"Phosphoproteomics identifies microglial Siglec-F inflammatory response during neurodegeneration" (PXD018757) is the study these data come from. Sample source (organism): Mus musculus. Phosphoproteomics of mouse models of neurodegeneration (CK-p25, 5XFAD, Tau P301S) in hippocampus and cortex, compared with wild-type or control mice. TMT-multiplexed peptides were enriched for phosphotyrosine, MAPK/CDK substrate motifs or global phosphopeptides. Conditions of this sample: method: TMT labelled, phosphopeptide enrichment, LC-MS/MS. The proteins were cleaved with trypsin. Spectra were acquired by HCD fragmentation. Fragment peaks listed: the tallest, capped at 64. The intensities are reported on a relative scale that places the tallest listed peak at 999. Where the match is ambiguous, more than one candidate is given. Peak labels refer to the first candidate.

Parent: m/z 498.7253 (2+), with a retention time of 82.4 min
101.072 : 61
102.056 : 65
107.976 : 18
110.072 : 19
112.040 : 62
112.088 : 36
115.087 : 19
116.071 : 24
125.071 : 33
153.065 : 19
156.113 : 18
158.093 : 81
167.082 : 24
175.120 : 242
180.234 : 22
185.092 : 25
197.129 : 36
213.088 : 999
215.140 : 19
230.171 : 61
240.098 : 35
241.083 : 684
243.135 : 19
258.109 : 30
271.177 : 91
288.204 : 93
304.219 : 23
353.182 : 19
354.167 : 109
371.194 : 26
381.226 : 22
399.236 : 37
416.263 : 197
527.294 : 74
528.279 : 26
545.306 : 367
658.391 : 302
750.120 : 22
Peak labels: 101.072: immonium Q | 102.056: immonium E | 112.088: immonium R-17 | 158.093: y1-17 | 175.120: y1 | 215.140: EL-28 internal | 240.098: EQ-18 internal | 241.083: b2-98 | 243.135: EL internal | 258.109: EQ internal | 271.177: y2-17 | 288.204: y2 | 353.182: LEQ-18 internal | 354.167: b3-98 | 371.194: LEQ internal | 399.236: y3-17 | 416.263: y3 | 527.294: y4-18 | 528.279: y4-17 | 545.306: y4 | 658.391: y5
Shortlist:
1) (+42.01)-S(+79.97)ELEQLR	tentative
2) (+42.01)-S(+79.97)EIEQLR	doubtful